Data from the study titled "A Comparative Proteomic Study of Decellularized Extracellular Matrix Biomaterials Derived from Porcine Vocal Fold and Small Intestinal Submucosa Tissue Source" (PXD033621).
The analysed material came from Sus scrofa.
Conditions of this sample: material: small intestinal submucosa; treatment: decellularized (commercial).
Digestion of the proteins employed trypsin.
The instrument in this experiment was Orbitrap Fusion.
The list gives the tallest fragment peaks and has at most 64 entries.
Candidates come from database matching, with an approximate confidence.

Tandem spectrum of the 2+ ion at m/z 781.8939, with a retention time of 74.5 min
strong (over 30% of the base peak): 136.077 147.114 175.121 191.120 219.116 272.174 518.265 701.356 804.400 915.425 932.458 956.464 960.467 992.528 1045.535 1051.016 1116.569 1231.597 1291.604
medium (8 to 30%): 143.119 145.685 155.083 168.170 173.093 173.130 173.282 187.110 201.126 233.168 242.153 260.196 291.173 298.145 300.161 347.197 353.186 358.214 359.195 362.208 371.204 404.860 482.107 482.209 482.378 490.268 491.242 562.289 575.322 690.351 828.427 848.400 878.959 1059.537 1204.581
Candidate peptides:
1. AFLDALQNQAEASGK | near certain, 99%
Molecular formula: C67H107N19O24
Monoisotopic mass: 1561.7736 Da
Mass error: -0.2 ppm
Intensity explained: 40%
Bonds covered: 12 of 14
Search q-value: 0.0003
Observed mass: 1561.773 Da
Marked peaks: 147.11 (y1), 187.11 (y2-NH3), 191.12 (a2), 219.12 (b2), 291.17 (y3), 362.21 (y4), 490.27 (a5), 491.24 (y5), 518.27 (b5), 562.29 (y6), 690.35 (y7), 804.40 (y8), 915.43 (y9-NH3), 932.46 (y9), 1045.54 (y10), 1116.57 (y11), 1231.60 (y12)